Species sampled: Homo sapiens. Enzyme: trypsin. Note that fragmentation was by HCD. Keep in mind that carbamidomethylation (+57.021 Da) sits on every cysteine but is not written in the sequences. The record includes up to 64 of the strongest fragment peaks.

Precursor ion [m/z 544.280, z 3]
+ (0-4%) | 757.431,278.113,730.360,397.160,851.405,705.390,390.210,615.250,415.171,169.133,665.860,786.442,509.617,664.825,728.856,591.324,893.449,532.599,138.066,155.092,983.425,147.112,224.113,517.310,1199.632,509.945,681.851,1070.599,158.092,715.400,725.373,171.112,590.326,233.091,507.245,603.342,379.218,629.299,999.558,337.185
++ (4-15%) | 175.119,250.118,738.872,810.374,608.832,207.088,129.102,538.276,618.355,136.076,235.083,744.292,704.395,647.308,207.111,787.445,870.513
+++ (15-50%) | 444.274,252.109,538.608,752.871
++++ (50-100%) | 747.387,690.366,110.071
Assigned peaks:
- y1, 175.12
- y4, 517.31
- y5, 618.36
- y7^2+, 444.27
- y10^2+, 608.83
- y11^2+, 690.37
- y12^2+, 747.39
- b2, 252.11
- b3, 415.17
- b5, 615.25
- b6, 744.29
- b8^2+, 507.25
- b11^2+, 664.83
- b12^2+, 728.86
- y1-NH3, 158.09
- y6-NH3, 757.43
- y6-NH3^2+, 379.22
- y7-NH3, 870.51
- y8-NH3, 999.56
- y9-NH3, 1070.60
- y10-NH3, 1199.63
- y11-NH3^2+, 681.85
- y12-NH3^2+, 738.87
- b2-NH3, 235.08
- b3-H2O, 397.16
- a2, 224.11
- precursor-H2O^3+, 538.28
- precursor-NH3^3+, 538.61
- int. NY-CO, 250.12
- int. NY, 278.11
- imm. H, 110.07
- imm. Y, 136.08
Ranked matches:
- HNYEAELRTTLQR (near certain, 99%)
Mods: none
Order taken from the database: E4-A5, L7-R8, T10-L11